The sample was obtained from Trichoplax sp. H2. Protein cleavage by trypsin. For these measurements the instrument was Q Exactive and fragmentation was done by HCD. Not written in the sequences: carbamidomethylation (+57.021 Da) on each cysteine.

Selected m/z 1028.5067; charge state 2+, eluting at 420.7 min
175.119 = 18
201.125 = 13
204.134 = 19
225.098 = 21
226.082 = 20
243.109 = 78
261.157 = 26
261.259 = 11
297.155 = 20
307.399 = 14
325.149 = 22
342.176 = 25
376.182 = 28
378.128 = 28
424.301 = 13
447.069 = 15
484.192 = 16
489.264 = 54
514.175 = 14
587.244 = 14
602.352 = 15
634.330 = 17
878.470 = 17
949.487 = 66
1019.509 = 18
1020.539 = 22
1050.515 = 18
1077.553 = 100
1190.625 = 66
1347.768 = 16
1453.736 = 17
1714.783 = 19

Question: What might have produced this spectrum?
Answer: QNVFDDFIGAAEFLIDNK
Confidence: 0.99
Other possibilities: none found

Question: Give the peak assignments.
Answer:
261.157,y2
376.182,y3
489.264,y4
602.352,y5
878.470,y7
949.487,y8
1020.539,y9
1077.553,y10
1190.625,y11
243.109,b2
342.176,b3
225.098,b2-H2O
226.082,b2-NH3
325.149,b3-NH3
587.244,b5-NH3
1019.509,precursor-H2O++
378.128,int. FDD

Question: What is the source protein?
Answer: Prolyl endopeptidase (TRIADDRAFT_37989, B3S212, Trichoplax adhaerens), residues 531 to 548.